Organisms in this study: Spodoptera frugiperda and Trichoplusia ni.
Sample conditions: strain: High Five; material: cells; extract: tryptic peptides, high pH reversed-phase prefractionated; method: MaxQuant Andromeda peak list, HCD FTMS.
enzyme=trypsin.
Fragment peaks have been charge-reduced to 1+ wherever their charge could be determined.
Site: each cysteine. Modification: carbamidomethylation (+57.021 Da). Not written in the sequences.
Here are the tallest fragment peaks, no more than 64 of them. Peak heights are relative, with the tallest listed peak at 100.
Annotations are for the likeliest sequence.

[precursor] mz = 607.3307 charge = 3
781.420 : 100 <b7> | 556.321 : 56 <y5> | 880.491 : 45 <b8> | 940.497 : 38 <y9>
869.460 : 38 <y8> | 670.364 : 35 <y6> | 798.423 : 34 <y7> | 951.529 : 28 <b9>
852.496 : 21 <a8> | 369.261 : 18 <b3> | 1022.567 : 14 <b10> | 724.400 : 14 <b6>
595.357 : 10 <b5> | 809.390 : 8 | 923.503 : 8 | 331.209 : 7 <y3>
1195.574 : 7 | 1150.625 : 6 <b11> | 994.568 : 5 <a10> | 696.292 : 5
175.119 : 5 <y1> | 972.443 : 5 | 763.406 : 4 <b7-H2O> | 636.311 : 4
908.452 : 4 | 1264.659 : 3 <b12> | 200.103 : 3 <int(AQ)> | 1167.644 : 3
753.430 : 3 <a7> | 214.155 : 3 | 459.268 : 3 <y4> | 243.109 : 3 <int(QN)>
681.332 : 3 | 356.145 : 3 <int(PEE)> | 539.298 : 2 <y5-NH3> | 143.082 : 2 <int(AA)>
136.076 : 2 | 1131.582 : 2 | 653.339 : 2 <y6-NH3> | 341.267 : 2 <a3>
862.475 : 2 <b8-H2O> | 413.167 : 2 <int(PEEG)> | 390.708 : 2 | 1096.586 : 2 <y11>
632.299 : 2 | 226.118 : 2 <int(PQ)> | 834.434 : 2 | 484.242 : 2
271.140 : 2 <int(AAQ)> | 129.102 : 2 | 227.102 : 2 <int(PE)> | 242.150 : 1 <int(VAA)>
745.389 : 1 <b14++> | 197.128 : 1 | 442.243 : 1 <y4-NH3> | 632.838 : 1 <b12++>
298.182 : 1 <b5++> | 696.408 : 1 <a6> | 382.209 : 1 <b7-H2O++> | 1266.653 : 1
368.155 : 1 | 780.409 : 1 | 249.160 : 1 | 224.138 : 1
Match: RVIPEEGVAAQNPQGVR
Reliability: confident, 99%
Chemical formula: C77H130N26O25 | Error: +0.1 ppm | Share of listed intensity explained: 88% | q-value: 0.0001 | Protein match: 2-oxoglutarate dehydrogenase, mitochondrial (LOC113495459, A0A7E5VP95) | Residues: 893-909 | Protein's organism: Trichoplusia ni | Observed mass: 1818.970 Da | Order taken from the database: R1-I3, P4-E5, G15-V16